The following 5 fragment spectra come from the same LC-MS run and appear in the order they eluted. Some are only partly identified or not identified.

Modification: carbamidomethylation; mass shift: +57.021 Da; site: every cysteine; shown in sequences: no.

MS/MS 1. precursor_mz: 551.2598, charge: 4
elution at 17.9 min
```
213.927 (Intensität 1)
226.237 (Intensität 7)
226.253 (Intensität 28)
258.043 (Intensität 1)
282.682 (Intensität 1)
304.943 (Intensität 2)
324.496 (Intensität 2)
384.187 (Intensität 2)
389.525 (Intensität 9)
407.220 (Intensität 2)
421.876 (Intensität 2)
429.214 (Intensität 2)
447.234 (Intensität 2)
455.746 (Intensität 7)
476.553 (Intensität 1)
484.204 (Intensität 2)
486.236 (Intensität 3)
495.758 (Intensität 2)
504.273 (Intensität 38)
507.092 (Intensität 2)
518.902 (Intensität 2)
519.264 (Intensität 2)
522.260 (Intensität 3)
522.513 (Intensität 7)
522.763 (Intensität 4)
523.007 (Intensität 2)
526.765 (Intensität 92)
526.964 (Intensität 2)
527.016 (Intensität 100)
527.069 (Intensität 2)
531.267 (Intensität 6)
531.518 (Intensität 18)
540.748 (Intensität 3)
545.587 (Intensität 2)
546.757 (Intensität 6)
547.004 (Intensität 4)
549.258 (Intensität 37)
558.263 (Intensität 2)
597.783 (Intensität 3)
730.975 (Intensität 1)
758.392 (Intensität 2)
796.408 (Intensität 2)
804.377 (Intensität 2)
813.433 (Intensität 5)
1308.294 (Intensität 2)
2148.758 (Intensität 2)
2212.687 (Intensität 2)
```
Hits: {"RREESGAANGS[Phospho]PPPSGGSRPR": "fairly high, 90%"}
PTMs: phosphorylation on S11
Explained intensity: 71%
Protein's organism: Arabidopsis thaliana
Order taken from the database: R1-A8, G10-S11, P14-R21
Fragment assignments: 324.496 -> b9+++ | 407.220 -> y8++ | 429.214 -> b8++ | 447.234 -> y9-NH3++ | 455.746 -> y9++ | 486.236 -> b9++ | 495.758 -> y10-NH3++ | 504.273 -> y10++ | 526.765 -> parent-H3PO4++++ | 527.016 -> parent-H3PO4++++ isotope | 546.757 -> parent-H2O++++ | 547.004 -> parent-NH3++++ | 549.258 -> b11-H3PO4++ | 597.783 -> b12-H3PO4++ | 796.408 -> y8-NH3+ | 813.433 -> y8+

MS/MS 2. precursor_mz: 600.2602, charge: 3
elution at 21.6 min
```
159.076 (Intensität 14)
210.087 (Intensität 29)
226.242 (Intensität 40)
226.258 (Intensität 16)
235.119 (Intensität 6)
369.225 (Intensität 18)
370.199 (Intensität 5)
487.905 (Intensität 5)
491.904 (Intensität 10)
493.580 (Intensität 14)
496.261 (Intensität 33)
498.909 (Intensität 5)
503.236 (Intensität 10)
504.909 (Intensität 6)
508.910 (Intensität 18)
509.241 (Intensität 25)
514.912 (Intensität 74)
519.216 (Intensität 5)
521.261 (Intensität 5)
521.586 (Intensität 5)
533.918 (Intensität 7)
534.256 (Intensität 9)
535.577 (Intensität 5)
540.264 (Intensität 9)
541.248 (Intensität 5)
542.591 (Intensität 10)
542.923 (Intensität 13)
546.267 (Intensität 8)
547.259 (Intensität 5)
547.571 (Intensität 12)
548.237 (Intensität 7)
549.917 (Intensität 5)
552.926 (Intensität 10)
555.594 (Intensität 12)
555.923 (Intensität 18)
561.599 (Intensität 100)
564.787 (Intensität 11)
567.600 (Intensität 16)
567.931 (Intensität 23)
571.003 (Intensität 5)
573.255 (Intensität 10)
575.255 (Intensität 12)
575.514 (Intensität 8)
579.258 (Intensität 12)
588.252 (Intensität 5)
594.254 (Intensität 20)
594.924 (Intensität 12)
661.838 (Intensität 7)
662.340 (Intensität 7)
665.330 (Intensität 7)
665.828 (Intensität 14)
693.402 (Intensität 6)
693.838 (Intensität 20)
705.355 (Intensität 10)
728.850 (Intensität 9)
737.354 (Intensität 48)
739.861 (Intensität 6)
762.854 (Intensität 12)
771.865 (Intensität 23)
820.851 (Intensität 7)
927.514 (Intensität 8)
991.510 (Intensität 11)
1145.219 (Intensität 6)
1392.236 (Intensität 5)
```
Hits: {"GTS[Phospho]SGSNHPHQM[Oxidation]LPPR": "fairly high, 85%"}
PTMs: phosphorylation on S3 and oxidation on M12
Explained intensity: 34%
Order taken from the database: G1-T2, S6-N7, P9-L13, P14-R16
Fragment assignments: 159.076 -> b2+ | 369.225 -> y3+ | 491.904 -> y13+++ | 496.261 -> y8++ | 547.571 -> y14+++ | 564.787 -> y9++ | 567.600 -> parent-H3PO4+++ | 567.931 -> parent-H3PO4+++ isotope | 594.254 -> parent-H2O+++ | 661.838 -> y12-CH4SO++ | 662.340 -> y12-CH4SO++ isotope | 665.330 -> y11++ | 693.402 -> y6-CH4SO+ | 693.838 -> y12++ | 705.355 -> y13-CH4SO++ | 737.354 -> y13++ | 771.865 -> y14-H3PO4++ | 820.851 -> y14++ | 927.514 -> y8-CH4SO+ | 991.510 -> y8+

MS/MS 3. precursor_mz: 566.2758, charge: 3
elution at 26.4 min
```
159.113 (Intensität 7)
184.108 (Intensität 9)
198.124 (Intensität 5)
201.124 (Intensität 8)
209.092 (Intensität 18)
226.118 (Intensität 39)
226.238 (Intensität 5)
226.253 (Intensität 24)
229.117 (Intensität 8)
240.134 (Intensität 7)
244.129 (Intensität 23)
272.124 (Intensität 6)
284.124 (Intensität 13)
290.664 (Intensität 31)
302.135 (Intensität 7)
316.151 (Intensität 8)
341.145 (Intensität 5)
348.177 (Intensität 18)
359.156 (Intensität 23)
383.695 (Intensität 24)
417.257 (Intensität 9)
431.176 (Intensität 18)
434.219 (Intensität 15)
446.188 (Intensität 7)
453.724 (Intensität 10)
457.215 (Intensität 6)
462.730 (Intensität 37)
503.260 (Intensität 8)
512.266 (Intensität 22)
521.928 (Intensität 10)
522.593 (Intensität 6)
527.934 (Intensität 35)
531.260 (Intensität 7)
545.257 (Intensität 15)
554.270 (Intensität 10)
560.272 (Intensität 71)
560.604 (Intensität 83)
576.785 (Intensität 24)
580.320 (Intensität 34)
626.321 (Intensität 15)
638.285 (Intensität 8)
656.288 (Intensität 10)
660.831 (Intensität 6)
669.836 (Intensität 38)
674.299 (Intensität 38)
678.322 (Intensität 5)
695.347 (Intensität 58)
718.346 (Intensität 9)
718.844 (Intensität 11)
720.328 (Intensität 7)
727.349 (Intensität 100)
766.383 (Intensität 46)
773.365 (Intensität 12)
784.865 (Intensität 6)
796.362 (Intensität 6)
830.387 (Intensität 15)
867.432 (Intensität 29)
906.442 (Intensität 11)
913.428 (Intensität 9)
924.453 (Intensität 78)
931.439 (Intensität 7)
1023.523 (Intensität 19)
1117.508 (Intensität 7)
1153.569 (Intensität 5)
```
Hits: {"DKDSVEVGTADYNRK": "high, 99%"}
PTMs: none
Explained intensity: 89%
Order taken from the database: N13-K15
Fragment assignments: 201.124 -> int. VE-CO | 226.118 -> b2-H2O+ | 229.117 -> int. VE | 244.129 -> b2+ | 284.124 -> int. DSV-H2O | 290.664 -> y4++ | 302.135 -> int. DSV | 316.151 -> int. SVE | 341.145 -> b3-H2O+ | 348.177 -> y5++ | 359.156 -> b3+ | 383.695 -> y6++ | 417.257 -> y3+ | 431.176 -> int. DSVE | 434.219 -> y7++ | 446.188 -> b4+ | 453.724 -> y8-H2O++ | 457.215 -> b9-H2O++ | 462.730 -> y8++ | 503.260 -> y9-H2O++ | 512.266 -> y9++ | 527.934 -> y14+++ | 545.257 -> b5+ | 560.272 -> parent-H2O+++ | 560.604 -> parent-NH3+++ | 576.785 -> y10++ | 580.320 -> y4+ | 626.321 -> y11++ | 656.288 -> b6-H2O+ | 660.831 -> y12-H2O++ | 669.836 -> y12++ | 674.299 -> b6+ | 678.322 -> y5-NH3+ | 695.347 -> y5+ | 718.346 -> y13-H2O++ | 718.844 -> y13-H2O++ isotope | 727.349 -> y13++ | 766.383 -> y6+ | 773.365 -> b7+ | 830.387 -> b8+ | 867.432 -> y7+ | 906.442 -> y8-H2O+ | 913.428 -> b9-H2O+ | 924.453 -> y8+ | 931.439 -> b9+ | 1023.523 -> y9+ | 1117.508 -> b11+

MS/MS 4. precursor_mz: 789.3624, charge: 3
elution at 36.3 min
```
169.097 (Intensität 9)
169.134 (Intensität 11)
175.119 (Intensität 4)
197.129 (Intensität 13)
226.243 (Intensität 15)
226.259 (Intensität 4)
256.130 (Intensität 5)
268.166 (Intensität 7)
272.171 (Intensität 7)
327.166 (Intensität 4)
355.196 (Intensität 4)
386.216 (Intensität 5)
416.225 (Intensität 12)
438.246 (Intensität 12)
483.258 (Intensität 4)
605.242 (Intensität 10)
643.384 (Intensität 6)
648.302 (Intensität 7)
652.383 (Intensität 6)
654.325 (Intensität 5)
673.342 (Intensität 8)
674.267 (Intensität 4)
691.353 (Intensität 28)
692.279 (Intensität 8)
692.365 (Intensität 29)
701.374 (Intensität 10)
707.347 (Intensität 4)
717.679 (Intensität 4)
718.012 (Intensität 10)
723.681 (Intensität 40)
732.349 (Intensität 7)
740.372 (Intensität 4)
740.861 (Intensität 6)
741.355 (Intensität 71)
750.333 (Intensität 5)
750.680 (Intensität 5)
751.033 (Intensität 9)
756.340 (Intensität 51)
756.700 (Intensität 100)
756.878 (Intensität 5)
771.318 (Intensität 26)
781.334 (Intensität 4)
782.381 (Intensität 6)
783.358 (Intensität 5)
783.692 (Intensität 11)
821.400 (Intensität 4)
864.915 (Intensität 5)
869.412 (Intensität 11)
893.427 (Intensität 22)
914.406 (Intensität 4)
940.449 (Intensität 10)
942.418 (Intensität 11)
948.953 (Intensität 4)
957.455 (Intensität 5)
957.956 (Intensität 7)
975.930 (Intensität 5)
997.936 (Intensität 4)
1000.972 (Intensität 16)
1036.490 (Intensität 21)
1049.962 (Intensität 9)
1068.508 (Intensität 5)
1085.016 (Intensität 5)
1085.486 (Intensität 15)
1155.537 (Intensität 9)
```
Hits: {"VPASQGSEVESSVGGGS[Phospho]AQRPGSR": "low, 45%", "VPASQGSEVESS[Phospho]VGGGSAQRPGSR": "low, 40%", "VPASQGSEVES[Phospho]SVGGGSAQRPGSR": "very low, 10%"}
The fragments leave the site open.
Fragment assignments (top candidate): 169.097 -> int. PA | 169.134 -> a2+ | 175.119 -> y1+ | 197.129 -> b2+ | 256.130 -> int. PAS | 268.166 -> b3+ | 355.196 -> b4+ | 386.216 -> y7++ | 416.225 -> y4+ | 483.258 -> b5+ | 648.302 -> y13++ | 707.347 -> y15-H3PO4++ | 756.340 -> b8+ | 756.700 -> parent-H3PO4+++ | 756.878 -> y16-H3PO4++ | 783.358 -> parent-H2O+++ | 783.692 -> parent-NH3+++ | 821.400 -> y17-H3PO4++ | 864.915 -> y18-H3PO4++ | 893.427 -> y19-H3PO4++ | 942.418 -> y19++ | 957.455 -> y20-H3PO4++ | 957.956 -> y20-H3PO4++ isotope | 975.930 -> b20++ | 997.936 -> y20-NH3++ | 1000.972 -> y21-H3PO4++ | 1036.490 -> y22-H3PO4++ | 1049.962 -> y21++ | 1085.016 -> y23-H3PO4++ | 1085.486 -> y22++

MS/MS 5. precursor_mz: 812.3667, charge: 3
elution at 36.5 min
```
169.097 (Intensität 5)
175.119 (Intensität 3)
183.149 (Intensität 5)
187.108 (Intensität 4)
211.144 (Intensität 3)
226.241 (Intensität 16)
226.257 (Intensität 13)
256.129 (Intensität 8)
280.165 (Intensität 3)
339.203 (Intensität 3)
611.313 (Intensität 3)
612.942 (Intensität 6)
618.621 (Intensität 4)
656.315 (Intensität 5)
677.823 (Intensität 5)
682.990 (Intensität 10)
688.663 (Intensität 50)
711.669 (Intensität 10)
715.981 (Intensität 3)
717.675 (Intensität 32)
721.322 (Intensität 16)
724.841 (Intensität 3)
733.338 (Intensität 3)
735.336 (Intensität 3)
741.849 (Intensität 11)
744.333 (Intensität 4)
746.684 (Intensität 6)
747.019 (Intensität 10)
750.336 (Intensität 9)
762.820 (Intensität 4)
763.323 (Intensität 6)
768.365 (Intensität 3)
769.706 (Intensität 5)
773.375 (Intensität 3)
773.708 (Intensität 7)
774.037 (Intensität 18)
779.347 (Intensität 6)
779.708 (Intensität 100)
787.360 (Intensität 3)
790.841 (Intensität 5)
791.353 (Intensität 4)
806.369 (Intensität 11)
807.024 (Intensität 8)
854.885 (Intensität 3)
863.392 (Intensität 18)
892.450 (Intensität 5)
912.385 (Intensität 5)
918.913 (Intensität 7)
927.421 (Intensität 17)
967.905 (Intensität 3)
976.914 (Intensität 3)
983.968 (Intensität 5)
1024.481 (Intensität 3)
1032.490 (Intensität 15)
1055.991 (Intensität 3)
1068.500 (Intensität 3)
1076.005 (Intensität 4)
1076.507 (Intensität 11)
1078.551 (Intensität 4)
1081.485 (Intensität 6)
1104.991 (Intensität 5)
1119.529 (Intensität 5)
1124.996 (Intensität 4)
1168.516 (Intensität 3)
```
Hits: {"VSSPLQNEGANHNNYGARPS[Phospho]SR": "low, 45%", "VSSPLQNEGANHNNYGARPSS[Phospho]R": "low, 45%"}
The fragments leave the site open.
Fragment assignments (top candidate): 169.097 -> b2-H2O+ | 175.119 -> y1+ | 183.149 -> int. PL-CO | 187.108 -> b2+ | 211.144 -> int. PL | 256.129 -> b3-H2O+ | 339.203 -> int. PLQ | 677.823 -> y12-H3PO4++ | 721.322 -> y19+++ | 735.336 -> y6-H2O+ | 741.849 -> y14-H3PO4++ | 750.336 -> y20+++ | 779.347 -> y21+++ | 779.708 -> parent-H3PO4+++ | 790.841 -> y14++ | 806.369 -> parent-H2O+++ | 863.392 -> y16-H3PO4++ | 912.385 -> y16++ | 927.421 -> y17-H3PO4++ | 967.905 -> y17-NH3++ | 983.968 -> y18-H3PO4++ | 1032.490 -> y19-H3PO4++ | 1076.005 -> y20-H3PO4++ | 1076.507 -> y20-H3PO4++ isotope | 1081.485 -> y19++ | 1119.529 -> y21-H3PO4++ | 1124.996 -> y20++ | 1168.516 -> y21++

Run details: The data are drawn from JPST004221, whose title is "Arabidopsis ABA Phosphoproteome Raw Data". The origin of the sample is Arabidopsis thaliana. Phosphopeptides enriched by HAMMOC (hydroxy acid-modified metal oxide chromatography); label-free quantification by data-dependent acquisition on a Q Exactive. The sample: strain: Col-0; genotype: wild type; material: root; treatment: abscisic acid (ABA); dose: 50 µM; time: 0 min; extract: phosphopeptide enrichment (HAMMOC). Peptides were generated by digestion with trypsin. MS/MS on Q Exactive, fragmentation by HCD.